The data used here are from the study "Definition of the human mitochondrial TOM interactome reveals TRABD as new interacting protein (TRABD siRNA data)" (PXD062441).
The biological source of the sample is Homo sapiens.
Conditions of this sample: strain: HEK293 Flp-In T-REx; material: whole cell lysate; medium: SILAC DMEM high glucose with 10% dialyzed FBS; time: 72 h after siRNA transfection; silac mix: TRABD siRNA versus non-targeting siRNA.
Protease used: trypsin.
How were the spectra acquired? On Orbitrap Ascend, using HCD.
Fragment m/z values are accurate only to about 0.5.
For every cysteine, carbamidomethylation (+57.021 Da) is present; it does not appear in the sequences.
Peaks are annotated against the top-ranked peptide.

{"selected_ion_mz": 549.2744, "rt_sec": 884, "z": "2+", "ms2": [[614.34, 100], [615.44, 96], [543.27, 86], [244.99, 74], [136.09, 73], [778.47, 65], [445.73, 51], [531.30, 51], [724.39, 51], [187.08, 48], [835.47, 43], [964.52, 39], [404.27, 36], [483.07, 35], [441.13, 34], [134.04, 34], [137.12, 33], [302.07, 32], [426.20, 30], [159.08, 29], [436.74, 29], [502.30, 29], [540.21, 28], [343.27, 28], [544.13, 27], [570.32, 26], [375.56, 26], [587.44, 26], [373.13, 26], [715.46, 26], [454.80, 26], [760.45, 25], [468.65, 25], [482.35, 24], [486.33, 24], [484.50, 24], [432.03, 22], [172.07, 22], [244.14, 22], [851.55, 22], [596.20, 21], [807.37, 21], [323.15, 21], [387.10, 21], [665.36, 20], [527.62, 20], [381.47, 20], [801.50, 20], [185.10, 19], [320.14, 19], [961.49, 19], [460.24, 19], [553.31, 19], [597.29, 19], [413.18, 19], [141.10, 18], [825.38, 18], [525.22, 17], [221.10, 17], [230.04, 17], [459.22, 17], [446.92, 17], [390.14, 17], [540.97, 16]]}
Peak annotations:
y1: 134.04
imm(Y): 136.09
y3: 320.14
y4: 483.07
b4: 502.30
parent-H2O 2+: 540.21
y5: 596.20
b6-H2O: 760.45
b6: 778.47
y7: 825.38
b7: 835.47
y8: 961.49
b8: 964.52
Best match: K[Label:13C(6)15N(2)]K[Label:13C(6)15N(2)]NDIYGED
Confidence: confident, 99%
Other contenders: none
Modified residues: a heavy SILAC label on K1 and a heavy SILAC label on K2 | Formula: C34[13C]12H72N8[15N]4O18 | Error: -2.6 ppm | Share of listed intensity explained: 22% | Backbone bonds with an ion: 7 of 8 | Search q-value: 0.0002 | Source protein: Rab GDP dissociation inhibitor beta (GDI2, P50395) | Position in protein: 437-445 | Order not shown by the fragments: N3-D4